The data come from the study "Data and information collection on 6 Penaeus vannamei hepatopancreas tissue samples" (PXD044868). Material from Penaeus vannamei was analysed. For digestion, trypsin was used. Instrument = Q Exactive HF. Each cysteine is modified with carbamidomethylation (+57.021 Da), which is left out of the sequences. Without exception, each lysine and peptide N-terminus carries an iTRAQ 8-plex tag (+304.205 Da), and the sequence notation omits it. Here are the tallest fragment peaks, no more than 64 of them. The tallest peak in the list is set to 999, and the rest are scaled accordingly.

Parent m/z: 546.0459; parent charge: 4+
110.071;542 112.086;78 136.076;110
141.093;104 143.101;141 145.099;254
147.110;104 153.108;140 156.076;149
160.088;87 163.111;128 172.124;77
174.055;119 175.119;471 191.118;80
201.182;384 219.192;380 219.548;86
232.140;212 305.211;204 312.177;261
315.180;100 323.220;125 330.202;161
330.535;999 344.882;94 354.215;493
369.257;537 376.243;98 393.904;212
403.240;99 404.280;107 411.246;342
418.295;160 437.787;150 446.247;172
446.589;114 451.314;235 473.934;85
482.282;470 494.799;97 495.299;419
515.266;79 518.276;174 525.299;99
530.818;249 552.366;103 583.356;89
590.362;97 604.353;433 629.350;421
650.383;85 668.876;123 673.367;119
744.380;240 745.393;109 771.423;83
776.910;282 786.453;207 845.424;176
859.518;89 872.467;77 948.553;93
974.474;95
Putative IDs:
1. KHDAFETDFAVHR | confident, 99%
Formula: C84[13C]14H149N27[15N]2O27
Cleavages seen: 12 of 12
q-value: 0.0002
Protein match: Spectrin alpha chain (C7M84_018870, A0A3R7LUE4)
Location: 1859-1871
Species: Penaeus vannamei
Neutral mass: 2180.154 Da
Order not fixed by the main ion series: none
Annotated peaks:
m/z 330.54: b3^3+
m/z 110.07: immonium H
m/z 369.26: b1^2+
m/z 354.22: b4^3+
m/z 175.12: y1
m/z 482.28: y4
m/z 604.35: b5^2+
m/z 629.35: y5
m/z 495.30: b3^2+
m/z 411.25: y3
m/z 776.91: b8^2+
m/z 312.18: y2
m/z 530.82: b4^2+
m/z 744.38: y6
m/z 305.21: intact tag
m/z 845.42: y7
m/z 518.28: b8^3+
m/z 446.25: b6^3+
m/z 437.79: b2^2+
m/z 668.88: b6^2+
m/z 315.18: y5^2+
m/z 403.24: b5^3+
m/z 974.47: y8
m/z 112.09: immonium R-NH3